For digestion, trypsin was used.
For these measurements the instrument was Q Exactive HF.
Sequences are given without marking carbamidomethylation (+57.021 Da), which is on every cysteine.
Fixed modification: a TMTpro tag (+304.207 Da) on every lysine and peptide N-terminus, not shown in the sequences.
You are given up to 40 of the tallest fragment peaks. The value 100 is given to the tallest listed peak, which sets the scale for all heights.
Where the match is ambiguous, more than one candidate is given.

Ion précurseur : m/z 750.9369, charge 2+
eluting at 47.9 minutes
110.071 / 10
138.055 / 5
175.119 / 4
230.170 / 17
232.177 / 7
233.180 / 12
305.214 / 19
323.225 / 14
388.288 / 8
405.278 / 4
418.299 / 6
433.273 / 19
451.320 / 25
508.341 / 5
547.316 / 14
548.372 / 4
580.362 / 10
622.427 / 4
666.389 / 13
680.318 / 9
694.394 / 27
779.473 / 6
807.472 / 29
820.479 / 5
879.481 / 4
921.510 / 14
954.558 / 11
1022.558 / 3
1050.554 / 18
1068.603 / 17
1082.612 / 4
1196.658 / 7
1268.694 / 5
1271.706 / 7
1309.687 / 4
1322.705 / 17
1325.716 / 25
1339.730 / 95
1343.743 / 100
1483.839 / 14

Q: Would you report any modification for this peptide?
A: Negative.

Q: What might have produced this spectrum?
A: QNFINEK
How sure: almost certain, 99%

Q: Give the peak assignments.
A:
y_1	451.32
y_2	580.36
y_5	954.56
y_6	1068.60
b_1	433.27
b_2	547.32
b_4	807.47
b_5	921.51
b_6	1050.55
a_1	405.28
a_3	666.39
a_4	779.47
a_6	1022.56
tag ion	305.21